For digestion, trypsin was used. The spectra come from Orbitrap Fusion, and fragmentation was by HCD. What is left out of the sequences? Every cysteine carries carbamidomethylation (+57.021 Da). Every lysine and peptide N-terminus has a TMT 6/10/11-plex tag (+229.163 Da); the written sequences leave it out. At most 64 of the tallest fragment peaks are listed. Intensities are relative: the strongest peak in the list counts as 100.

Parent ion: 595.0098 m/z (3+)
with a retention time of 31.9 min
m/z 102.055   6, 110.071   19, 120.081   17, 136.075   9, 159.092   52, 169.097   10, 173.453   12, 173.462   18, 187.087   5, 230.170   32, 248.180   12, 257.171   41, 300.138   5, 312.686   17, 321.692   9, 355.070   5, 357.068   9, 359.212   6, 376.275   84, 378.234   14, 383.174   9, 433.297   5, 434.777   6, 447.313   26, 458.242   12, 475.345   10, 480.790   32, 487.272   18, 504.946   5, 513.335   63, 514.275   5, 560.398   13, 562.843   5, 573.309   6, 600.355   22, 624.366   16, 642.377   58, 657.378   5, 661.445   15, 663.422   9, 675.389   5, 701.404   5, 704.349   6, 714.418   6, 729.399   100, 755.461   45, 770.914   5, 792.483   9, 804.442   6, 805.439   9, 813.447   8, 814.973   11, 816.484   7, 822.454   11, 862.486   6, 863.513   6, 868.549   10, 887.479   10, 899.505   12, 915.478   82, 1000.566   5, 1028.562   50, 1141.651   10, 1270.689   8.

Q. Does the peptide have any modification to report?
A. None to report.

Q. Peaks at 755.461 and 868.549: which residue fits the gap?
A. They sit 113.088 apart, and that matches leucine or isoleucine (L/I) (residue mass 113.084).

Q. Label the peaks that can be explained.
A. 376.275 is y(1)+; 513.335 is y(2)+; 257.171 is y(2)++; 642.377 is y(3)+; 321.692 is y(3)++; 755.461 is y(4)+; 378.234 is y(4)++; 868.549 is y(5)+; 434.777 is y(5)++; 359.212 is b(1)+; 487.272 is b(2)+; 600.355 is b(3)+; 729.399 is b(4)+; 915.478 is b(5)+; 1028.562 is b(6)+; 1141.651 is b(7)+; 1270.689 is b(8)+; 624.366 is y(3)-H2O+; 312.686 is y(3)-H2O++; 701.404 is a(4)+; 887.479 is a(5)+; 1000.566 is a(6)+; 102.055 is imm. E; 110.071 is imm. H; 159.092 is imm. W; 230.170 is intact tag

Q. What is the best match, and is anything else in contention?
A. EQIEWLIEHK - almost certain